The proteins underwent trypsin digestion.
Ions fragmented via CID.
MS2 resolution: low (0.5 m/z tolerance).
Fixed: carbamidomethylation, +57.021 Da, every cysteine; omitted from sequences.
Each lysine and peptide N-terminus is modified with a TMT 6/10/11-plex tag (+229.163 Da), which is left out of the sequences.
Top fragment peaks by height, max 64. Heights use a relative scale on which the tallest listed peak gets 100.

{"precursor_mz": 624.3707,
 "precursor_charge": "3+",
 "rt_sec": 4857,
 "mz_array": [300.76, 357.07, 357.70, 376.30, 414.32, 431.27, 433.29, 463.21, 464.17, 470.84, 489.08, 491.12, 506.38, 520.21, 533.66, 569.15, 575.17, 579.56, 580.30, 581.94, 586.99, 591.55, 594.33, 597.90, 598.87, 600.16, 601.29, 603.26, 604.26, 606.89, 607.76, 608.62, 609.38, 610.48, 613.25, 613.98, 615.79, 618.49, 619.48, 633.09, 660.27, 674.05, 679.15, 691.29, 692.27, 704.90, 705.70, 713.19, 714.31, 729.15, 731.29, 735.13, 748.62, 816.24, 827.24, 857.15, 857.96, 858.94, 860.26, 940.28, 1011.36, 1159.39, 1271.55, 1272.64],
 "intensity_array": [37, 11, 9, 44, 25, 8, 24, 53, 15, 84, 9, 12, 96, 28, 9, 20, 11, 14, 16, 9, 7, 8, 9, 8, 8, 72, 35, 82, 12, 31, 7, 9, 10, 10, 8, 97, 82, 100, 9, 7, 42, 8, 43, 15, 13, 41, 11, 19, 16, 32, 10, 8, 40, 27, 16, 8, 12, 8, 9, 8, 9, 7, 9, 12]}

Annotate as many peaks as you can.
618.49 precursor-H2O+++
506.38 b7++
470.84 b6++
600.16 y3
463.21 y2
376.30 y1
704.90 b10++
748.62 b11++
300.76 y3++
601.29 y3 iso1
713.19 y4
827.24 b5
464.17 y2 iso1
579.56 b8++ or y8++
357.07 y4++
489.08 b2
1011.36 b7
1271.55 b9
860.26 y5
940.28 b6

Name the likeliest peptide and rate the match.
CVPQIIAFLHSK (prob. 99%)

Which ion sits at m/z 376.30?
Peak at m/z 376.30, assigned y1: the last residue (K), charge 1+.

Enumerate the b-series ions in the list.
b2, b5, b6, b7, b9, b10 and b11.

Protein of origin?
E3 UFM1-protein ligase 1 (Ufl1, Q8CCJ3), residues 707 to 718.

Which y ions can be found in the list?
y1, y2, y3, y4 and y5.